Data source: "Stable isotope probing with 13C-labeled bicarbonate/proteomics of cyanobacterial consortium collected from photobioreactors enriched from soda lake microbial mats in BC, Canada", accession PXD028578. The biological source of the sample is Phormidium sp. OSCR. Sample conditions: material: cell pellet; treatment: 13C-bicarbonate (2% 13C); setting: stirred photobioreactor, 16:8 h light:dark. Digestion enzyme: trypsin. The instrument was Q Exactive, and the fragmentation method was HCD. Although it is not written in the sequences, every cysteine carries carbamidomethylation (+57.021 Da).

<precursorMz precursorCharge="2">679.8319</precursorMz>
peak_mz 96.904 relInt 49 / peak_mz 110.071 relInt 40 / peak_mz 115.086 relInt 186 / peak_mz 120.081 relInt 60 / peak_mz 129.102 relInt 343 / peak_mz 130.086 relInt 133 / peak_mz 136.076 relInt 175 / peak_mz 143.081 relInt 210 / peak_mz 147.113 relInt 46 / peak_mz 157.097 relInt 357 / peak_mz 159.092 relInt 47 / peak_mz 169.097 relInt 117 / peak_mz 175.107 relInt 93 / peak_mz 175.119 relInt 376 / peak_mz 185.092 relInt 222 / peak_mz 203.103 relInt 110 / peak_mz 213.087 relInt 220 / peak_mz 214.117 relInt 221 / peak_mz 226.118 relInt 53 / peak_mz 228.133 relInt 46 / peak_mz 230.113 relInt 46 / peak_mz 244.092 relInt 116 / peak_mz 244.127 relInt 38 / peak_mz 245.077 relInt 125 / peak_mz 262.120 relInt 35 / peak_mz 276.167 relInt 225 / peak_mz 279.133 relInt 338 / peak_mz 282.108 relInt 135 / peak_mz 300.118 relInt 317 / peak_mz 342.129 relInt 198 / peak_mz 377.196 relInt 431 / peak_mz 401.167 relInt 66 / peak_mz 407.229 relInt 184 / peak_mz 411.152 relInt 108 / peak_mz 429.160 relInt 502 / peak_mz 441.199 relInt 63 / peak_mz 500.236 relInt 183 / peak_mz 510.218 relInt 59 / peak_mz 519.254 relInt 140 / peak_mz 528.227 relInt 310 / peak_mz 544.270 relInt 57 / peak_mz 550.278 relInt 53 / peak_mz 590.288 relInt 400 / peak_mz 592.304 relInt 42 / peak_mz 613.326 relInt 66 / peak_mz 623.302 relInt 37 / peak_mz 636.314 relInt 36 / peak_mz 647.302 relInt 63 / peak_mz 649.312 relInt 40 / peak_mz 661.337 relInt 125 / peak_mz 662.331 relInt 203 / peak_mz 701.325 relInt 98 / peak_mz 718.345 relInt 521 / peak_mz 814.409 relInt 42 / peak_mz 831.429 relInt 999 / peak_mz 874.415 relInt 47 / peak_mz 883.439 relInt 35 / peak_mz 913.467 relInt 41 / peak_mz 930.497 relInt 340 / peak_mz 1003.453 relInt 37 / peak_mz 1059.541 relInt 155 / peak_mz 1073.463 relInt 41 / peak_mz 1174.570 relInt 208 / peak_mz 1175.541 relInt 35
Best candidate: SPDEVLQANETR (very high)
Modified residues: none
Matched intensity: 63%
Bond coverage: 10 of 11
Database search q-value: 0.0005
Measured neutral mass: 1357.649 Da
Fragment annotation: 175.119: y1; 276.167: y2; 519.254: y4; 590.288: y5; 718.345: y6; 831.429: y7; 930.497: y8; 1059.541: y9; 1174.570: y10; 636.314: y11^2; 185.092: b2; 300.118: b3; 429.160: b4; 528.227: b5; 701.325: y6-NH3; 814.409: y7-NH3; 913.467: y8-NH3; 282.108: b3-H2O; 411.152: b4-H2O; 510.218: b5-H2O; 623.302: b6-H2O; 157.097: a2; 401.167: a4; 500.236: a5; 213.087: internal PD; 244.092: internal NE; 245.077: internal DE; 342.129: internal PDE; 441.199: internal PDEV